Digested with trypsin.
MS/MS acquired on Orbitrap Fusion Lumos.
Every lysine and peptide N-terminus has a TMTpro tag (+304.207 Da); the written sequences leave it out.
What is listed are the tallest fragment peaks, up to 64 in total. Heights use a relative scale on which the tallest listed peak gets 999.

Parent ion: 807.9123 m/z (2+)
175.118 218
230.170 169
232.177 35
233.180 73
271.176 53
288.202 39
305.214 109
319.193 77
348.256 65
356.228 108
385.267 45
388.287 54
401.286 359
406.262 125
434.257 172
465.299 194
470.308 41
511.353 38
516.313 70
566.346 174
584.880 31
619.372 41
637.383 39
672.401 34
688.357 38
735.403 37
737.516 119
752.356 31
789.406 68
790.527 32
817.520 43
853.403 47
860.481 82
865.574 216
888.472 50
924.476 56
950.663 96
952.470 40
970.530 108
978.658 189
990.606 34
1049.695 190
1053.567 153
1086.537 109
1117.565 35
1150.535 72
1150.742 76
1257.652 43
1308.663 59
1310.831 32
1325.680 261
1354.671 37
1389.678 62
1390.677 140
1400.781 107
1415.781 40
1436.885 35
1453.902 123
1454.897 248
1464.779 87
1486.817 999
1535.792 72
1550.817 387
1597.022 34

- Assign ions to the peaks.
  y1 (175.118), y2-NH3 (271.176), y2 (288.202), intact tag (305.214), y3 (401.286), a1 (406.262), b1 (434.257), y4 (516.313), b4-CH4SO (688.357), b4 (752.356), b5-CH4SO (789.406), b5 (853.403), b6-CH4SO (888.472), a6 (924.476), b6 (952.470), y9-CH4SO (970.530), y10-CH4SO (1117.565), b8-CH4SO (1150.535)

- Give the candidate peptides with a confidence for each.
  EM(ox)GNTVM(ox)DIIR (very high, 99%)

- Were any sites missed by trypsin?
  It has none.

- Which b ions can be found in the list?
  b1, b4, b5 and b6.

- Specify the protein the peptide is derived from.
  CD82 antigen (Cd82, P40237), residues 116 to 126.

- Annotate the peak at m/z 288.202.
  m/z 288.202 is identified as y2, representing the last 2 residues (IR), charge 1+.